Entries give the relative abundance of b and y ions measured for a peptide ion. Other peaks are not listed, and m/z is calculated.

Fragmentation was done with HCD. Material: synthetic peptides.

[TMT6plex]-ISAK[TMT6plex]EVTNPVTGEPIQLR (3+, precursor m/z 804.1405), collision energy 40
175.119  34 (y1)
288.203  5 (y2)
313.703  2 (y5^2+)
343.254  22 (b1)
416.262  6 (y3)
429.794  9 (b4^2+)
430.286  16 (b2)
494.316  65 (b5^2+)
501.323  7 (b3)
529.346  3 (y4)
543.850  31 (b6^2+)
555.319  2 (y10^2+)
594.374  29 (b7^2+)
626.398  71 (y5)
651.395  100 (b8^2+)
699.922  16 (b9^2+)
749.456  12 (b10^2+)
755.441  4 (y6)
799.980  5 (b11^2+)
812.462  26 (y7)
828.490  4 (b12^2+)
858.581  5 (b4)
893.012  11 (b13^2+)
913.510  57 (y8)
941.538  2 (b14^2+)
955.549  4 (y15^2+)
987.624  14 (b5)
991.068  2 (y16^2+)
1012.579  19 (y9)
1034.584  10 (y17^2+)
1086.692  8 (b6)
1109.631  67 (y10)
1118.651  6 (b17^2+)
1187.740  4 (b7)
1223.674  17 (y11)
1301.783  11 (b8)
1324.722  18 (y12)
1423.790  8 (y13)
1552.833  5 (y14)

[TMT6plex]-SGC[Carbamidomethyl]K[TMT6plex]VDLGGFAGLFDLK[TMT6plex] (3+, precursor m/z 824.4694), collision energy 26
317.202  4 (b1)
374.224  1 (b2)
376.276  17 (y1)
446.260  4 (b4^2+)
489.360  50 (y2)
495.794  6 (b5^2+)
496.803  2 (y7^2+)
534.254  1 (b3)
553.307  100 (b6^2+)
604.387  17 (y3)
609.849  13 (b7^2+)
638.360  9 (b8^2+)
666.871  15 (b9^2+)
740.405  25 (b10^2+)
741.414  11 (y12^2+)
751.455  25 (y4)
775.924  25 (b11^2+)
804.434  25 (b12^2+)
860.976  20 (b13^2+)
864.539  7 (y5)
891.512  1 (b4)
921.561  22 (y6)
934.511  6 (b14^2+)
990.581  1 (b5)
992.024  23 (b15^2+)
1048.566  3 (b16^2+)
1049.592  4 (y15^2+)
1078.103  2 (y16^2+)
1105.608  5 (b6)
1139.666  3 (y8)
1196.688  3 (y9)
1218.692  1 (b7)
1253.709  7 (y10)
1332.735  1 (b9)
1366.793  16 (y11)
1481.820  2 (y12)

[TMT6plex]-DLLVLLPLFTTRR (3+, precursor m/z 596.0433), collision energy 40
175.119  27 (y1)
267.161  1 (y4^2+)
331.220  1 (y2)
340.696  3 (y5^2+)
345.197  13 (b1)
397.238  2 (y6^2+)
432.268  2 (y3)
445.764  30 (y7^2+)
458.281  26 (b2)
502.306  4 (y8^2+)
533.315  5 (y4)
558.848  1 (y9^2+)
571.365  79 (b3)
608.382  1 (y10^2+)
664.924  1 (y11^2+)
670.434  100 (b4)
680.384  8 (y5)
721.466  3 (y12^2+)
783.518  47 (b5)
793.468  5 (y6)
806.505  1 (b12^2+)
890.521  20 (y7)
896.602  10 (b6)
1003.605  2 (y8)
1116.689  2 (y9)

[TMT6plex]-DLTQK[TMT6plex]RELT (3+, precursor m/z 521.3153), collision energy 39
120.066  17 (y1)
233.150  8 (y2)
345.197  100 (b1)
458.281  53 (b2)
502.309  16 (y6^2+)
522.826  40 (b5^2+)
559.329  26 (b3)
609.374  74 (y8^2+)
687.387  16 (b4)